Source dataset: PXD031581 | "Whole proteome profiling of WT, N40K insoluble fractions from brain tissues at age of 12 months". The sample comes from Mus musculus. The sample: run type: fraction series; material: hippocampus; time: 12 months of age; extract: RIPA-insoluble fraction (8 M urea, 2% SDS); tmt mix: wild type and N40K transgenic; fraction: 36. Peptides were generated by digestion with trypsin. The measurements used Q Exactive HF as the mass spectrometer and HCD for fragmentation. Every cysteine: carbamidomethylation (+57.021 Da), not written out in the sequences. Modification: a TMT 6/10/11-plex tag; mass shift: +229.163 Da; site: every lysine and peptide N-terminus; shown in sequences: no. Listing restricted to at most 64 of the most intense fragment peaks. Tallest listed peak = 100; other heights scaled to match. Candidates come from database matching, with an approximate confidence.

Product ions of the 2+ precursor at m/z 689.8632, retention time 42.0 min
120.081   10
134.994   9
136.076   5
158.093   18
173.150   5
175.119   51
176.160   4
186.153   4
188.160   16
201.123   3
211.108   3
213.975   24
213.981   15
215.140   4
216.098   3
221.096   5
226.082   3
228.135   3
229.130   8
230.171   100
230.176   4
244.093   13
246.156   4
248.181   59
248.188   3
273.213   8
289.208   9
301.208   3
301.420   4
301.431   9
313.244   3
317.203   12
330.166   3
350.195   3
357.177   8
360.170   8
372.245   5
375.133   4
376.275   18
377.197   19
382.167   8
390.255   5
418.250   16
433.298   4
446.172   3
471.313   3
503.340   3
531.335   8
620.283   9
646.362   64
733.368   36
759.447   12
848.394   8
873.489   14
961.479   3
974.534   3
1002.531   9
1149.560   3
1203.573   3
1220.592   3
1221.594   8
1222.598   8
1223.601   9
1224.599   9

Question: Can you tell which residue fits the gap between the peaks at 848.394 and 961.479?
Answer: With a residue mass of 113.084, leucine or isoleucine (L/I) matches the gap of 113.085.

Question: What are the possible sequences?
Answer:
  STLDINEMAR [99%]

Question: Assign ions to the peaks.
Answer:
y1	175.119
y2	246.156
y3	377.197
y5	620.283
y6	733.368
y7	848.394
y8	961.479
b1	317.203
b2	418.250
b3	531.335
b4	646.362
b5	759.447
b6	873.489
b7	1002.531
y1-17	158.093
y2-17	229.130
y3-17	360.170
a1	289.208
a2	390.255
a3	503.340
a7	974.534
int. TL	215.140
int. NE-28	216.098
int. NE-18	226.082
int. IN	228.135
int. NE	244.093
int. TLD	330.166
int. INE	357.177
int. NEM	375.133
int. NEMA	446.172
whole tag	230.171

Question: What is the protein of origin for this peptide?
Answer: Cytospin-A (Specc1l, Q2KN98), residues 1087 to 1096.

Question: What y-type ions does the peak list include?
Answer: y1, y2, y3, y5, y6, y7 and y8.

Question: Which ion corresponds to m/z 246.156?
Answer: The ion observed at m/z 246.156 is y2. It represents the last 2 residues (AR), charge 1+.